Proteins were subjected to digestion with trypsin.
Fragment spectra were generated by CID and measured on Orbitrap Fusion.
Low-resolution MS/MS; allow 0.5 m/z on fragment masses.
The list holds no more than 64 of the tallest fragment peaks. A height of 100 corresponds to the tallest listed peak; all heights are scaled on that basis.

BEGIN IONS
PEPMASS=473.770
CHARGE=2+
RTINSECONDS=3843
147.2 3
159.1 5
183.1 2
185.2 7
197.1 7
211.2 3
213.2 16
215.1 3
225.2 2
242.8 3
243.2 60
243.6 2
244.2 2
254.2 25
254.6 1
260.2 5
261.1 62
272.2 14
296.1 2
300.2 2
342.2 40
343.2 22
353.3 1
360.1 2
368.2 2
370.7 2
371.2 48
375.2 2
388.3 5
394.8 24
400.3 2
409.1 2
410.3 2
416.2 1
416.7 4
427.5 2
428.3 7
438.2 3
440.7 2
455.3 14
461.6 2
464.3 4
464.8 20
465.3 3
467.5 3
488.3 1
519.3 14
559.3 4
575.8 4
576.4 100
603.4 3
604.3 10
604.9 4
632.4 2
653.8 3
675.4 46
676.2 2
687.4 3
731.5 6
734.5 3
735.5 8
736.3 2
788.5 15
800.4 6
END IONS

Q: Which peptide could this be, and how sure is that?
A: ASLVGMQLK
Assignment confidence: very high

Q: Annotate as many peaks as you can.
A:
147.2	y1
159.1	b2
243.2	y2-17
254.2	b3-18
260.2	y2
272.2	b3
371.2	b4
388.3	y3
394.8	y7^2
428.3	b5
464.8	precursor-18^2
519.3	y4
576.4	y5
675.4	y6
676.2	y6 isotope
687.4	b7
788.5	y7
800.4	b8

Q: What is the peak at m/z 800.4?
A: Ion: b8. m/z: 800.4. Corresponds to the first 8 residues (ASLVGMQL), charge 1+.

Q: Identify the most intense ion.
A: The peak at m/z 576.4 comes from y5, that is, the last 5 residues (GMQLK), charge 1+.